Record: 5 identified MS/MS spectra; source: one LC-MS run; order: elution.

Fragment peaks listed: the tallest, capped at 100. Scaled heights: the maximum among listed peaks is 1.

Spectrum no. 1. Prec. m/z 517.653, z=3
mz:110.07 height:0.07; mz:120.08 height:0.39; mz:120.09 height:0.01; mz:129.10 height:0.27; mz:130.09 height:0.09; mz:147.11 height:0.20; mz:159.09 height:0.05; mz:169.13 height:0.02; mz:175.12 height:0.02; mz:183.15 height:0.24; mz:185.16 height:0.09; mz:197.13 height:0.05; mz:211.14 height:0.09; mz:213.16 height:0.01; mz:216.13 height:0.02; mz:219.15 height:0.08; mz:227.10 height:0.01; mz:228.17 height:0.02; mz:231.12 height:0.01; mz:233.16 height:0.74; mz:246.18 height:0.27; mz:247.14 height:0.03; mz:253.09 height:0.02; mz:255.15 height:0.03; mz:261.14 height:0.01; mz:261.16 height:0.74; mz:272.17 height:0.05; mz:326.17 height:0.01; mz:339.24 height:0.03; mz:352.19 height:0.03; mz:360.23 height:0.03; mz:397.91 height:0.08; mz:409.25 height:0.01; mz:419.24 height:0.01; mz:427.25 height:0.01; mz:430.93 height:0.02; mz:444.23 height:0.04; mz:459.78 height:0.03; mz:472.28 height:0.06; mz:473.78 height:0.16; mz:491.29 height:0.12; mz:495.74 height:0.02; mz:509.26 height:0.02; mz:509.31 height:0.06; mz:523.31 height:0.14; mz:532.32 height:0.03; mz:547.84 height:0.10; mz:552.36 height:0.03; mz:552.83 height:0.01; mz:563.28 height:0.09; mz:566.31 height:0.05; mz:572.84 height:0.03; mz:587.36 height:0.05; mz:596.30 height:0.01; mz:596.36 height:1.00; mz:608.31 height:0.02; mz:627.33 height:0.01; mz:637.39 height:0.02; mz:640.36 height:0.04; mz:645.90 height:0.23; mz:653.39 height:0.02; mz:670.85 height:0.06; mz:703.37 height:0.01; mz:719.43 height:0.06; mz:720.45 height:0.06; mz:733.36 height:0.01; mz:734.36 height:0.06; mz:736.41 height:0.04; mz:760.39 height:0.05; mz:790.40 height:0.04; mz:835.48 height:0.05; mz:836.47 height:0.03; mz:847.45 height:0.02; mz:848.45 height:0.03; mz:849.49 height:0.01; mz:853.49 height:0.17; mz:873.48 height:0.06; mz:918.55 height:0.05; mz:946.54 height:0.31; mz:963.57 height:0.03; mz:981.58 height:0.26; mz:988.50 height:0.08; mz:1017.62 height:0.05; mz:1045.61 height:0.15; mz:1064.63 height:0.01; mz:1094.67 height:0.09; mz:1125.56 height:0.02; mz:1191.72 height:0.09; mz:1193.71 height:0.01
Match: LFVPIKGRPAPEVK (firm, 99%)
Chemical formula: C74H123N19O17
Backbone bonds with an ion: 10 of 13
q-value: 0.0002
Residues whose order the peaks leave open: G7-R8, P9-A10, P11-E12
Marked peaks: 120.08 imm(F), 129.10 y1-H2O, 130.09 y1-NH3, 147.11 y1, 169.13 internal VP-CO, 183.15 internal PI-CO, 197.13 internal VP, 211.14 internal PI, 219.15 internal FV-CO, 227.10 internal PE, 228.17 y2-H2O, 233.16 a2, 246.18 y2, 247.14 internal FV, 261.16 b2, 326.17 internal PEV, 339.24 internal PIK, 360.23 b3, 397.91 y11^3, 427.25 y8^2, 430.93 y12^3, 472.28 y4, 491.29 y9^2, 547.84 y10^2, 552.36 internal PIKGR, 587.36 y11-H2O^2, 596.36 y11^2, 640.36 y6, 645.90 y12^2, 653.39 b12^2, 719.43 y13^2, 835.48 y8-H2O, 853.49 y8, 963.57 y9-H2O, 981.58 y9, 1094.67 y10, 1191.72 y11

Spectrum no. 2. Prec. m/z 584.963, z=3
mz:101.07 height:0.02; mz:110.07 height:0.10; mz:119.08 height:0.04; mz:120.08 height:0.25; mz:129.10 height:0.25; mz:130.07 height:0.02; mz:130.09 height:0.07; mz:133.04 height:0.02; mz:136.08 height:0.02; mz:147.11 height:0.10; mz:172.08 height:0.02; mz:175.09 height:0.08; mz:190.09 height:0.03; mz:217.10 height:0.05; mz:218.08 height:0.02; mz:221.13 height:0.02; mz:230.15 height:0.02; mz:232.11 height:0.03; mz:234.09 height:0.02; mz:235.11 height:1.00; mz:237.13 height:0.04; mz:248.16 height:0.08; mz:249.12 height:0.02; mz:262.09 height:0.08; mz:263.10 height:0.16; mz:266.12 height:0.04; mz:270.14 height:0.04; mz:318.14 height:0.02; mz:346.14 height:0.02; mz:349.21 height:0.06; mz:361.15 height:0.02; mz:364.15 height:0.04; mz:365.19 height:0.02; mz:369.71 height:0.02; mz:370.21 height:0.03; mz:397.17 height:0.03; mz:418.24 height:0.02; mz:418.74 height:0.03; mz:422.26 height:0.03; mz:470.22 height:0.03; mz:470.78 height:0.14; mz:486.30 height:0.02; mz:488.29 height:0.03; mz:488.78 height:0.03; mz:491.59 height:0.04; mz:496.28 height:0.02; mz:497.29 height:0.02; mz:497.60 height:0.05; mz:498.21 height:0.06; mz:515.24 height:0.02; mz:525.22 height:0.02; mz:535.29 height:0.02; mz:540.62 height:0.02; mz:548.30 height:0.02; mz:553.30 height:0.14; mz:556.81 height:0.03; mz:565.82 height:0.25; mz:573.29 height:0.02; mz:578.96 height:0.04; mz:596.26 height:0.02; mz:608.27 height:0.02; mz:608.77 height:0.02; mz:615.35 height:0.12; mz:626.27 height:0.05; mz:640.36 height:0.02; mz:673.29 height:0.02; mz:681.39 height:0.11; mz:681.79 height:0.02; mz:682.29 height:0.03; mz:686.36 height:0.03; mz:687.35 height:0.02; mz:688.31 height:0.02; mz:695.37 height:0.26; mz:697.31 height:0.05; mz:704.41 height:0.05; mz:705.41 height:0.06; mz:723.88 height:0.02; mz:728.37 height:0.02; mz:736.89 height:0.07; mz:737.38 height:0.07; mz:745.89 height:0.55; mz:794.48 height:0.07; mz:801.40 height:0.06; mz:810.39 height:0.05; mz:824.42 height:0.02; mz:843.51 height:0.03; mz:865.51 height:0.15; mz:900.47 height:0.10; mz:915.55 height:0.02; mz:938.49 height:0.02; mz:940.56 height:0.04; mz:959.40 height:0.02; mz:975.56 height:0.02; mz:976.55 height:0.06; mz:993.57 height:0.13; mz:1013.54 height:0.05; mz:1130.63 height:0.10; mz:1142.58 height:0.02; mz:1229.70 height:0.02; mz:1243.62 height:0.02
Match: DFTC[Carbamidomethyl]VHQALKGFTTK (firm, 99%)
Chemical formula: C78H121N21O23S
Backbone bonds with an ion: 13 of 14
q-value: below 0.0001
Residues whose order the peaks leave open: D1-F2
Marked peaks: 101.07 imm(Q), 110.07 imm(H), 120.08 imm(F), 129.10 y1-H2O, 130.09 y1-NH3, 133.04 imm(C(cam)), 147.11 y1, 221.13 internal FT-CO, 230.15 y2-H2O, 234.09 internal TC[Carbamidomethyl]-CO, 235.11 a2, 237.13 internal VH, 248.16 y2, 249.12 internal FT, 262.09 internal TC[Carbamidomethyl], 263.10 b2, 266.12 internal HQ, 346.14 b3-H2O, 349.21 y3, 361.15 internal TC[Carbamidomethyl]V, 364.15 b3, 365.19 internal VHQ, 397.17 internal C[Carbamidomethyl]VH, 488.29 y9-H2O^2, 488.78 y9-NH3^2, 496.28 y4, 497.29 y9^2, 497.60 y13^3, 498.21 internal TC[Carbamidomethyl]VH, 525.22 internal C[Carbamidomethyl]VHQ, 535.29 y5-H2O, 553.30 y5, 556.81 y10-H2O^2, 565.82 y10^2, 578.96 parent-H2O^3, 615.35 y11^2, 681.39 y6, 686.36 y12-H2O^2, 695.37 y12^2, 736.89 y13-H2O^2, 737.38 y13-NH3^2, 745.89 y13^2, 794.48 y7, 865.51 y8, 959.40 b8, 975.56 y9-H2O, 976.55 y9-NH3, 993.57 y9, 1130.63 y10, 1229.70 y11

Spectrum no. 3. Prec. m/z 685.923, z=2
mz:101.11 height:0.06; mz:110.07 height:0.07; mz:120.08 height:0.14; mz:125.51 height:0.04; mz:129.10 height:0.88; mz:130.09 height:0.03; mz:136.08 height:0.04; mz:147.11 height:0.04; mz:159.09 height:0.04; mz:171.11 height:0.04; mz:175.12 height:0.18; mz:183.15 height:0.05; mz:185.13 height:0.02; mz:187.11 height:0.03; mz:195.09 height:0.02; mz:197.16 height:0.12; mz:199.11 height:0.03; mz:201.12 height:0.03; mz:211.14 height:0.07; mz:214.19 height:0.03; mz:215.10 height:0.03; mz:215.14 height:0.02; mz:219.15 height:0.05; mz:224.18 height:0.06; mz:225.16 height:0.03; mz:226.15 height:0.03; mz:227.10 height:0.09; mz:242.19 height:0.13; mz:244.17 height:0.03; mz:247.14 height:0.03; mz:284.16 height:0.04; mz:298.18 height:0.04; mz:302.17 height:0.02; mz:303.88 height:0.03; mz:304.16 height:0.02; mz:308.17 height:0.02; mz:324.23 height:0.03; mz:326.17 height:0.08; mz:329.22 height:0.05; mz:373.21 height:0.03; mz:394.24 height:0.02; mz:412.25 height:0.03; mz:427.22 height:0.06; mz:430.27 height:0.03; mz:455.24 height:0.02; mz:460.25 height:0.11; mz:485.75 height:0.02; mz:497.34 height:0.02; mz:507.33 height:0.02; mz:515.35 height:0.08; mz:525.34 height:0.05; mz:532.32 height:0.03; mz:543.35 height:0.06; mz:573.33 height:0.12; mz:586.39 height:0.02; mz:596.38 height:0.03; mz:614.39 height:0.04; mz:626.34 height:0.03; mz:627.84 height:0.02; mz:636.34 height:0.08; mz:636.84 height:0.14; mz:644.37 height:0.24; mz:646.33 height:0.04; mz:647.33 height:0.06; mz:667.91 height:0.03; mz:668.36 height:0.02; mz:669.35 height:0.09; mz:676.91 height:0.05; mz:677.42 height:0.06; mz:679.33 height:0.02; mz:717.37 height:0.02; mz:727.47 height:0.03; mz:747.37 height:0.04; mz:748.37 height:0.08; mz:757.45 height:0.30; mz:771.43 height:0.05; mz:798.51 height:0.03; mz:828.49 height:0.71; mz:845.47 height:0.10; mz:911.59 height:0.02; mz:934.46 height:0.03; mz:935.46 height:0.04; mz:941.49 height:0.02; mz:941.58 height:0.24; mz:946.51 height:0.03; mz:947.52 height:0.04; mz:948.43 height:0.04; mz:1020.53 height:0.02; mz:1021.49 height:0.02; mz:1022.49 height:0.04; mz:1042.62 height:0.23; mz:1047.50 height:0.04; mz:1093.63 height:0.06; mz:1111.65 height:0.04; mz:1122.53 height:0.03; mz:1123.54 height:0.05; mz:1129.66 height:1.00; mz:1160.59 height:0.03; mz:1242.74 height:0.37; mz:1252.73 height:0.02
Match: KLSTIALALGVER (firm, 99%)
Chemical formula: C61H111N17O18
Backbone bonds with an ion: 11 of 12
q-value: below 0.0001
Residues whose order the peaks leave open: G10-V11
Marked peaks: 101.11 a1, 171.11 internal LG, 175.12 y1, 185.13 internal IA, 201.12 internal LS, 214.19 a2, 215.14 internal TI, 224.18 b2-H2O, 225.16 b2-NH3, 242.19 b2, 284.16 internal LST-H2O, 302.17 internal LST, 304.16 y2, 329.22 b3, 373.21 internal STIA, 412.25 b4-H2O, 430.27 b4, 460.25 y4, 515.35 a5, 525.34 b5-H2O, 543.35 b5, 573.33 y5, 586.39 a6, 596.38 b6-H2O, 614.39 b6, 644.37 y6, 676.91 parent-H2O^2, 677.42 parent-H2O^2 iso1, 727.47 b7, 757.45 y7, 798.51 b8, 828.49 y8, 911.59 b9, 941.58 y9, 1042.62 y10, 1111.65 y11-H2O, 1129.66 y11, 1242.74 y12

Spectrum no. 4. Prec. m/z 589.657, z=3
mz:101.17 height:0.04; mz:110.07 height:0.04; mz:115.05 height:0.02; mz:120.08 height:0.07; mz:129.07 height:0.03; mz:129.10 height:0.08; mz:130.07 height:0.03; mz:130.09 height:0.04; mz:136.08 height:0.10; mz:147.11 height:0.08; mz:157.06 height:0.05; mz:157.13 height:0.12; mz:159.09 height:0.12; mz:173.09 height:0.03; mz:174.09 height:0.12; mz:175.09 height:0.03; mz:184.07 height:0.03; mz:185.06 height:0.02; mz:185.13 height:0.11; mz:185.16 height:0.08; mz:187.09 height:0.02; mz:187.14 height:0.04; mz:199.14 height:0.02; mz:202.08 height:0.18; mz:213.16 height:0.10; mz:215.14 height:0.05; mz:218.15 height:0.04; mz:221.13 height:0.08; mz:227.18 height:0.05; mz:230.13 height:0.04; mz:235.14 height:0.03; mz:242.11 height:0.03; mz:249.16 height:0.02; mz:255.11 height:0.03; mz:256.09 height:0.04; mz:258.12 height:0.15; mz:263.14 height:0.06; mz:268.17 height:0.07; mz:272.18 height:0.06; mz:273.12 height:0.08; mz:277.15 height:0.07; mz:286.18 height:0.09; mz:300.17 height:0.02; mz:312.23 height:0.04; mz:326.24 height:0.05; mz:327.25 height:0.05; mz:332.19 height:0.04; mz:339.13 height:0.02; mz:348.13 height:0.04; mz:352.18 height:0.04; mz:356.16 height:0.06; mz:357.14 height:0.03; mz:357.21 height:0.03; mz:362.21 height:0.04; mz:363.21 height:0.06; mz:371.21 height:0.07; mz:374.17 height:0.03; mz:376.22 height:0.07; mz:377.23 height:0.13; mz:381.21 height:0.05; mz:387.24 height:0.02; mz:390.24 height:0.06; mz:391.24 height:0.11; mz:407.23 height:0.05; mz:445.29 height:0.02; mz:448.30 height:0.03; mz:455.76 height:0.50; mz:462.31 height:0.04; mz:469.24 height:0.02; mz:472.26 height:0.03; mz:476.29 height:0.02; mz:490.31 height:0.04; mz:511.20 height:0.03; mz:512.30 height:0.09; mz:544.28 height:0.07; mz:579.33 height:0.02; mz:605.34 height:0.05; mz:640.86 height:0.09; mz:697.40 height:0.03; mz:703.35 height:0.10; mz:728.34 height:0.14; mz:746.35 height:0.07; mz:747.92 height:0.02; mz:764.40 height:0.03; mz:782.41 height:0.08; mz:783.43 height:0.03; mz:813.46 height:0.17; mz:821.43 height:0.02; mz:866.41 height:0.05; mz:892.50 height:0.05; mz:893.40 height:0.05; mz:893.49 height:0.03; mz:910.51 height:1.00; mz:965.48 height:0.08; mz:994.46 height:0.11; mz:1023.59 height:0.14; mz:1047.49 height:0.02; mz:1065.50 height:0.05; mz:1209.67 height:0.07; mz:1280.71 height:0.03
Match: NSATLAWLPPLRDGGAK (firm, 99%)
Chemical formula: C79H127N23O23
Backbone bonds with an ion: 11 of 16
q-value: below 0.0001
Residues whose order the peaks leave open: N1-S2, P10-D13
Marked peaks: 115.05 internal GG, 129.07 internal GA, 129.10 y1-H2O, 130.09 y1-NH3, 147.11 y1, 157.13 internal LA-CO, 159.09 imm(W), 173.09 internal AT, 174.09 a2, 184.07 b2-H2O, 185.06 b2-NH3, 185.13 internal LA, 187.14 internal TL-CO, 202.08 b2, 215.14 internal TL, 218.15 y2, 230.13 internal AW-CO, 255.11 b3-H2O, 256.09 b3-NH3, 258.12 internal AW, 268.17 internal ATL-H2O, 272.18 internal WL-CO, 273.12 b3, 286.18 internal ATL, 300.17 internal WL, 332.19 y4, 356.16 b4-H2O, 357.14 b4-NH3, 357.21 internal ATLA, 371.21 internal LAW, 374.17 b4, 407.23 y8^2, 455.76 y9^2, 469.24 b5-H2O, 472.26 internal TLAW, 512.30 y10^2, 579.33 internal PPLRD, 605.34 y11^2, 640.86 y12^2, 697.40 y13^2, 747.92 y14^2, 813.46 y8, 892.50 y9-H2O, 893.49 y9-NH3, 910.51 y9, 1023.59 y10, 1209.67 y11, 1280.71 y12

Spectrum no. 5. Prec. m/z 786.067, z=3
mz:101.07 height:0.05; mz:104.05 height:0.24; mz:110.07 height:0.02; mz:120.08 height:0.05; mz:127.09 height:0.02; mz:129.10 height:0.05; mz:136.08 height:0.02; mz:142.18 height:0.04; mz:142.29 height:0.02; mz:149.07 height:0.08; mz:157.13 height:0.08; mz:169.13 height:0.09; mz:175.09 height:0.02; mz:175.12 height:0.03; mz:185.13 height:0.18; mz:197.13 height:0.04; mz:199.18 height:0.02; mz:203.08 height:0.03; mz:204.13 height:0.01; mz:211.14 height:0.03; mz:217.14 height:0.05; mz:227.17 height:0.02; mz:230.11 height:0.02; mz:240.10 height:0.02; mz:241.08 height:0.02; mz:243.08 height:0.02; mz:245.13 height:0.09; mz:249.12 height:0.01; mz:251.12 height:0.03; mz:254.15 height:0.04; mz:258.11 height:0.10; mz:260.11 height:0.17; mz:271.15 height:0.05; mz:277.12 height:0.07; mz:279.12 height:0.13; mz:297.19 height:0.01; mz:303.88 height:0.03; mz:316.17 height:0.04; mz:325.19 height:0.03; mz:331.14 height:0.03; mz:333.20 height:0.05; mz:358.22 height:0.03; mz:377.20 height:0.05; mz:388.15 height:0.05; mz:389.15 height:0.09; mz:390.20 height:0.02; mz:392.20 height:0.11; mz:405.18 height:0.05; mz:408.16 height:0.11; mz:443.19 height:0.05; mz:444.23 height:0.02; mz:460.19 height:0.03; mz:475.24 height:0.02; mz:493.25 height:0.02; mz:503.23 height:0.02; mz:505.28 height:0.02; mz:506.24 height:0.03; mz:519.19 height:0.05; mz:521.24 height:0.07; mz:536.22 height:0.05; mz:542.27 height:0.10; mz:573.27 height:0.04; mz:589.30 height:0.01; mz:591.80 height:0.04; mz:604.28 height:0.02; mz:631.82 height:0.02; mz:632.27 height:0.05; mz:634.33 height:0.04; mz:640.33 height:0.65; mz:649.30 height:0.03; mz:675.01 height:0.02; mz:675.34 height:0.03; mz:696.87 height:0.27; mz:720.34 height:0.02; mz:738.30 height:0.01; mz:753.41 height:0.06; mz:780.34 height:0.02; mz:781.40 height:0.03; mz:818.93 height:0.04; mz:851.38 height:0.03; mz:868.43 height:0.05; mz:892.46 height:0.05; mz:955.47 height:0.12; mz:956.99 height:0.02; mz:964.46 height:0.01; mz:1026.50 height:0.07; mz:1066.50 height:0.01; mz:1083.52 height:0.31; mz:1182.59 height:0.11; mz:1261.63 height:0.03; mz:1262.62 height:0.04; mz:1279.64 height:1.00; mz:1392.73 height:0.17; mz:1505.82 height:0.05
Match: LAMQEFMILPVGASSFKEAMR (firm, 99%)
Chemical formula: C105H170N26O29S3
Backbone bonds with an ion: 18 of 20
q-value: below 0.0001
Residues whose order the peaks leave open: L1-A2, A19-M20
Marked peaks: 101.07 imm(Q), 104.05 imm(M), 120.08 imm(F), 157.13 a2, 169.13 internal PV-CO, 175.09 internal AM-CO, 175.12 y1, 185.13 b2, 197.13 internal PV, 199.18 internal IL-CO, 203.08 internal AM, 211.14 internal LP, 217.14 internal MI-CO, 227.17 internal IL, 230.11 internal QE-CO, 240.10 internal QE-H2O, 245.13 internal MI, 249.12 internal EF-CO, 251.12 internal FM-CO, 254.15 internal PVG, 258.11 internal QE, 260.11 internal MQ, 277.12 internal EF, 279.12 internal FM, 316.17 b3, 325.19 internal PVGA, 331.14 internal AMQ, 358.22 internal MIL, 377.20 y3, 389.15 internal MQE, 392.20 internal FMI, 405.18 internal QEF, 408.16 internal EFM, 444.23 b4, 460.19 internal AMQE, 505.28 internal FMIL, 506.24 y4, 521.24 internal EFMI, 536.22 internal MQEF, 542.27 y10^2, 573.27 b5, 591.80 y11^2, 634.33 y5, 640.33 y12^2, 696.87 y13^2, 720.34 b6, 753.41 y14^2, 781.40 y6, 818.93 y15^2, 851.38 b7, 868.43 y7, 892.46 y16^2, 955.47 y8, 956.99 y17^2, 964.46 b8, 1026.50 y9, 1066.50 y10-NH3, 1083.52 y10, 1182.59 y11, 1261.63 y12-H2O, 1262.62 y12-NH3, 1279.64 y12, 1392.73 y13, 1505.82 y14

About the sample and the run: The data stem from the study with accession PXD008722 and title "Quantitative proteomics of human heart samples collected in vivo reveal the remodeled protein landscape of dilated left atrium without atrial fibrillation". This one is from Homo sapiens. Sample conditions: material: right atrium biopsy; clinical group: mitral valve regurgitation; fraction: 6. Digest: trypsin. Spectra were acquired by HCD fragmentation; the instrument was Q Exactive.